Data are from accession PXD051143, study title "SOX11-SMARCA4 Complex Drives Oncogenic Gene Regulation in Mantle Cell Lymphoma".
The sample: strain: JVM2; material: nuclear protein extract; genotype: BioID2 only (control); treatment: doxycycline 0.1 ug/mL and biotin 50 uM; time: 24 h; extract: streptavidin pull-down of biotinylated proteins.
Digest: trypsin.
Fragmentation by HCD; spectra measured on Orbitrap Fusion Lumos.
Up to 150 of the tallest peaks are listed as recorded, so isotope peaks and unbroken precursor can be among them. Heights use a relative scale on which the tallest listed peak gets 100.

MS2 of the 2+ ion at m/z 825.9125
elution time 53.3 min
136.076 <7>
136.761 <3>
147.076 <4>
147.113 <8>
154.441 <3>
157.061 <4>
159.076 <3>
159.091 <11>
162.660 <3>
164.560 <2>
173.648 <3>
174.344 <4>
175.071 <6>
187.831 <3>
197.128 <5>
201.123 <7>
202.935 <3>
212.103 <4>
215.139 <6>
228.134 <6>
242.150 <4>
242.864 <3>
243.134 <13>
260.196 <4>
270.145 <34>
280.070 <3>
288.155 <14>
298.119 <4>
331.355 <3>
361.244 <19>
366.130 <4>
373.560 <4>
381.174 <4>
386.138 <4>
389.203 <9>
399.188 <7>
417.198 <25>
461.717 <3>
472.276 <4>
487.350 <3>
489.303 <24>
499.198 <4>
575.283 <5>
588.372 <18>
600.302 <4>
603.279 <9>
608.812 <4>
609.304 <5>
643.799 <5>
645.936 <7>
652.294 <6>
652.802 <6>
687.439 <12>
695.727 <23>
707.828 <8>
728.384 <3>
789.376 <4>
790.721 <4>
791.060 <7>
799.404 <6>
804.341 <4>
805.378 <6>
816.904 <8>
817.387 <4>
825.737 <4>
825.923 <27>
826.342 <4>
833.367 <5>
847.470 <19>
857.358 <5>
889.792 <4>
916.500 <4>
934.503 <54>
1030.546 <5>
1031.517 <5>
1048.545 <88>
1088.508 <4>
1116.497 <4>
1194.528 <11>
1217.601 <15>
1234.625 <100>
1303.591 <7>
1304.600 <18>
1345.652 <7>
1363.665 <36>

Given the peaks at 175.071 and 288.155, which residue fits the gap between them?
Observed difference: 113.084. Matching residue: leucine or isoleucine (L/I). Residue mass: 113.084.

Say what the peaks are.
a2 (147.08); y1 (147.11); b2-H2O (157.06); immonium W (159.09); b2 (175.07); internal TL-H2O (197.13); internal SL (201.12); internal TL (215.14); internal VQ (228.13); internal LE (243.13); y2 (260.20); b3-H2O (270.15); b3 (288.16); y3 (361.24); a4 (389.20); b4-H2O (399.19); b4 (417.20); y4-NH3 (472.28); y4 (489.30); a5 (575.28); y5 (588.37); b5 (603.28); y10-H2O^2 (608.81); y10-NH3^2 (609.30); y6 (687.44); prec-H2O^2 (816.90); y7 (847.47); y8-H2O (916.50); y8 (934.50); y9-NH3 (1031.52); y9 (1048.55); y10-NH3 (1217.60); y10 (1234.63); y11-H2O (1345.65); y11 (1363.67)

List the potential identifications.
SSLEWNSC(cam)VVQTLK
Conf.: very strong, 99%

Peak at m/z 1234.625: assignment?
That's y10 at m/z 1234.625, in other words the last 10 residues (WNSCVVQTLK), charge 1+.

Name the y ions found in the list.
y1, y2, y3, y4, y5, y6, y7, y8, y9, y10 and y11.

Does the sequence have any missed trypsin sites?
No missed sites.